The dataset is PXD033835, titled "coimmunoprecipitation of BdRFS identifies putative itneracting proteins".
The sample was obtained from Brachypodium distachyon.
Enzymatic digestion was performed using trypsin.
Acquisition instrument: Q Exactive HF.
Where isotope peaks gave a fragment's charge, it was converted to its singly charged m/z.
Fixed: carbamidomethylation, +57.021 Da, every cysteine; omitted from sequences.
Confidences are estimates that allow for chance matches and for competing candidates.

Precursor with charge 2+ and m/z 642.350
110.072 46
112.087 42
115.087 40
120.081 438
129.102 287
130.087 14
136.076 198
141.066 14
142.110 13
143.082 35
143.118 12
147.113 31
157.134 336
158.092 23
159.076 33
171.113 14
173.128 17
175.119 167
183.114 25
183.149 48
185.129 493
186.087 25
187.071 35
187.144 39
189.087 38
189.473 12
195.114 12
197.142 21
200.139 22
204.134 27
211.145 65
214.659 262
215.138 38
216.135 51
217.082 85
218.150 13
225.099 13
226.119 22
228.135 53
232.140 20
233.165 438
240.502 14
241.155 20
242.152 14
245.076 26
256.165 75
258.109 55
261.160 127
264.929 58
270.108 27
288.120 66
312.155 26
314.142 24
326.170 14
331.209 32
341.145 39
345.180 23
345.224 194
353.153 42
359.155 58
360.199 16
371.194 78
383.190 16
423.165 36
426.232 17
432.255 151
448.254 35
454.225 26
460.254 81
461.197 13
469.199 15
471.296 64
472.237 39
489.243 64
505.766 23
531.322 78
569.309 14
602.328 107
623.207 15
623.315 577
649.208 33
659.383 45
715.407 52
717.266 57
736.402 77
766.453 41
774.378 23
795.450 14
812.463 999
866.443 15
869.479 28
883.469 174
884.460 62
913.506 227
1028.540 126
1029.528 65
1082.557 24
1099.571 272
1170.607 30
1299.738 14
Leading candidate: LAADTPLLT(fo)GQR
Confidence: 0.90
Modifications: formylation on T9 | Monoisotopic mass: 1282.6881 Da | Precursor neutral mass: 1282.685 Da
What each peak is:
| m/z | ion |
|---|---|
| 112.09 | imm R-NH3 |
| 157.13 | a2 |
| 158.09 | y1-NH3 |
| 175.12 | y1 |
| 185.13 | b2 |
| 256.17 | b3 |
| 258.11 | internal AAD |
| 270.11 | internal ADT-H2O |
| 288.12 | internal ADT |
| 359.16 | internal AADT |
| 360.20 | y3 |
| 371.19 | b4 |
| 448.25 | y8-H2O++ |
| 454.23 | b5-H2O |
| 472.24 | b5 |
| 489.24 | y4 |
| 505.77 | y9-H2O++ |
| 602.33 | y5 |
| 715.41 | y6 |
| 795.45 | b8 |
| 812.46 | y7 |
| 913.51 | y8 |
| 1028.54 | y9 |
| 1082.56 | y10-NH3 |
| 1099.57 | y10 |
| 1170.61 | y11 |